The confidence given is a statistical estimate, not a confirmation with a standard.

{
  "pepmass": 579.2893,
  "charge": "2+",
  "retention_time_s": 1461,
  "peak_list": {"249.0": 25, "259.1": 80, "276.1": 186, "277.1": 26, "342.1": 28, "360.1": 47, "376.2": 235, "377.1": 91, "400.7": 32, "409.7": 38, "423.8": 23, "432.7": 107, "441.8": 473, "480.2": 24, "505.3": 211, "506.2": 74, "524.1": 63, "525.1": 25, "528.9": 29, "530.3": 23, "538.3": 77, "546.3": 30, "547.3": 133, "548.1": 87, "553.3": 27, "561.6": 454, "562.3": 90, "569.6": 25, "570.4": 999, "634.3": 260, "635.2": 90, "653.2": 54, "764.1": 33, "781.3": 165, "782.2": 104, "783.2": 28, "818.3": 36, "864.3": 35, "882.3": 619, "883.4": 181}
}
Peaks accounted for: y1 +K[TMT6plex] at 376.2; y2 +E at 505.3; y3 +E at 634.3; y4 +M[Oxidation] at 781.3; y5 +T at 882.3; y5²⁺ at 441.8; b2 +FQ at 276.1; b3 +T at 377.1; b4 +M[Oxidation] at 524.1; b5 +E at 653.2; y5-H2O at 864.3; y5-H2O²⁺ at 432.7; b2-NH3 at 259.1; b3-NH3 at 360.1; b6-H2O at 764.1; precursor-H2O²⁺ at 570.4; b4 isotope at 525.1; y5 isotope at 883.4
Likeliest peptide: FQTM[Oxidation]EEK[TMT6plex] 99%
PTMs: oxidation on M4 and a TMT 6/10/11-plex tag on K7 | Molecular formula: C47[13C]4H81N10[15N]O17S | Calculated mass: 1156.5637 Da | Protein match: Large ribosomal subunit protein uL3 (RPL3, P39023) | Protein's organism: Homo sapiens

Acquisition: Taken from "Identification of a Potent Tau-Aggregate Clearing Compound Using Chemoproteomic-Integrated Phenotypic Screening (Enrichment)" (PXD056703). Material from Homo sapiens was analysed. Sample details: strain: SH-SY5Y; material: cell lysate; extract: streptavidin enrichment of probe-labelled proteins. The proteins had been digested by trypsin. Mass spectrometer Orbitrap Fusion Lumos, fragmentation CID. MS2 resolution: low (0.5 m/z tolerance).